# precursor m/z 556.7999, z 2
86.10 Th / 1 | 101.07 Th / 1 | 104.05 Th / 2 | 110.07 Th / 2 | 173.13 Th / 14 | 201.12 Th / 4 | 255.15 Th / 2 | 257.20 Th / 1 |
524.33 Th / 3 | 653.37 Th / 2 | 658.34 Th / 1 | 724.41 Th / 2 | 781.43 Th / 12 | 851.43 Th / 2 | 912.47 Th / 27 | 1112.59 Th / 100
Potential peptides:
1. TVMGAEIRHV (0.60)
2. TVMGAELRHV (0.35)
Observed mass: 1111.585 Da
Matched peaks (first sequence):
ion	m/z
L/I immonium	86.10
M immonium	104.05
H immonium	110.07
a2	173.13
b2	201.12
y2	255.15
y4	524.33
y5	653.37
y6	724.41
y7	781.43
y8	912.47
p	1112.59

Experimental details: The sample was sourced from Homo sapiens. Sample details: run type: fraction series; strain: SK-N-MC expressing HLA-A*02:01; material: cells; health: Ewing sarcoma; treatment: untreated; extract: HLA class I peptides (bb7.2 immunoprecipitation); fraction: 6. No protease was used to prepare these peptides. The spectra were recorded on Orbitrap Fusion.